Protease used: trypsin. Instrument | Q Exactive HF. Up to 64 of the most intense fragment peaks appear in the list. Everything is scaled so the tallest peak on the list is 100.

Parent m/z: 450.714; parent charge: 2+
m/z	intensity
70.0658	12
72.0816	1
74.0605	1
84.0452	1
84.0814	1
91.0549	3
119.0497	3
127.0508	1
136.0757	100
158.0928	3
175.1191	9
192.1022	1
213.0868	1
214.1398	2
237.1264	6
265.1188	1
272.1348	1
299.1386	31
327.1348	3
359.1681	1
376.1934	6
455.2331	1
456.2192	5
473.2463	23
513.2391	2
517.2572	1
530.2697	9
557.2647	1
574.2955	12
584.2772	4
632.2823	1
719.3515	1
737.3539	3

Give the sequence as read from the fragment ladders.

The neutral mass of the precursor (m/z 450.714, 2+) is 899.413 Da.

Series: y; read from: C-terminus; start: water plus a proton (19.018):
y1 175.1191: +156.1013 = R
y3 376.1934: +201.0743 = a gap that fits N + S (order open)
y4 473.2463: +97.0529 = P
y5 574.2955: +101.0492 = T
y6 737.3539: +163.0584 = Y
Spacing between the final y ion and MH+: 163.07 = Y

Partial sequence: YYTP<201.0743>R.

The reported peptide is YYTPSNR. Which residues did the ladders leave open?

- SN: calculated 201.075, observed 201.0743
Its calculated mass is 899.414 Da, and the precursor gives 899.413.

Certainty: 99%
Annotated peaks: 70.0658 = P immonium, 74.0605 = T immonium, 136.0757 = Y immonium, 158.0928 = y1-NH3, 175.1191 = y1, 237.1264 = y4(2+), 265.1188 = int(YT), 272.1348 = y2-NH3, 299.1386 = a2, 327.1348 = b2, 359.1681 = y3-NH3, 376.1934 = y3, 455.2331 = y4-H2O, 456.2192 = y4-NH3, 473.2463 = y4, 557.2647 = y5-NH3, 574.2955 = y5, 719.3515 = y6-H2O, 737.3539 = y6